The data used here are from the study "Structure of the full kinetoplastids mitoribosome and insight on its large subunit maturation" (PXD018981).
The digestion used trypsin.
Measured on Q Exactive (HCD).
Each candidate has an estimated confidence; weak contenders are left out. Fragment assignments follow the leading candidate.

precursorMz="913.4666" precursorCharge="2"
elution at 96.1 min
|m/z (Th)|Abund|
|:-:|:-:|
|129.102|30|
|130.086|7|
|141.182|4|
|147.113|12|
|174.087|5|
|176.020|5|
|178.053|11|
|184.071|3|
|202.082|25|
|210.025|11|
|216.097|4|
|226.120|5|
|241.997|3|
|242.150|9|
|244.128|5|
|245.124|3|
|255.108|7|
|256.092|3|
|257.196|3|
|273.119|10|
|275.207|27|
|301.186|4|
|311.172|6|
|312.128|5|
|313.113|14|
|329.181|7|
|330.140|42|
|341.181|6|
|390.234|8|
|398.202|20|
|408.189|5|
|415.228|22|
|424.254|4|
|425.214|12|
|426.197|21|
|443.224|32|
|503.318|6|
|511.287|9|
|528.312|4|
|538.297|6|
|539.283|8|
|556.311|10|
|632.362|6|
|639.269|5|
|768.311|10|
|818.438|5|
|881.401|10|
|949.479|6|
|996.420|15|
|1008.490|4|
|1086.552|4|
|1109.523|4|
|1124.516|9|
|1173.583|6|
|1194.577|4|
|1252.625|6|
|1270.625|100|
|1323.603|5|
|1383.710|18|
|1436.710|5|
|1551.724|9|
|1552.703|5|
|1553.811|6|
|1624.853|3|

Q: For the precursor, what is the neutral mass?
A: In daltons, 1824.919, from (m/z − 1.00728) × 2.

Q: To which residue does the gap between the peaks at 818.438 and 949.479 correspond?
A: gap=131.041; residue=methionine (M); residue mass=131.040

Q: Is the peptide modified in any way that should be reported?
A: None to report.

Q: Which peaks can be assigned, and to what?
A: y1 = 147.113, y2 = 275.207, y3 = 390.234, y4 = 503.318, y5 = 632.362, y6 = 818.438, y7 = 949.479, y9 = 1173.583, y10 = 1270.625, y11 = 1383.710, y13 = 1553.811, y14 = 1624.853, b2 = 202.082, b3 = 273.119, b4 = 330.140, b5 = 443.224, b6 = 556.311, b10 = 1008.490, b11 = 1194.577, b12 = 1323.603, b13 = 1436.710, b14 = 1551.724, y1-18 = 129.102, y1-17 = 130.086, y2-18 = 257.196, y10-18 = 1252.625, b2-18 = 184.071, b3-18 = 255.108, b3-17 = 256.092, b4-18 = 312.128, b4-17 = 313.113, b5-18 = 425.214, b5-17 = 426.197, b6-18 = 538.297, b6-17 = 539.283, a2 = 174.087, a3 = 245.124, a5 = 415.228, a6 = 528.312, internal SAG = 216.097, internal AGL = 242.150, internal DK = 244.128, internal SAGL = 329.181, internal PSHMW = 639.269, internal PSHMWE = 768.311

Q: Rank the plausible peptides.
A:
1) NSAGLLPSHMWEIDKK, high, 99%

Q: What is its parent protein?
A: Uncharacterized protein (LtaPh_2719700, A0A640KKQ5, Leishmania tarentolae), residues 1208 to 1223.

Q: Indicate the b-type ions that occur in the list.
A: b2, b3, b4, b5, b6, b10, b11, b12, b13 and b14.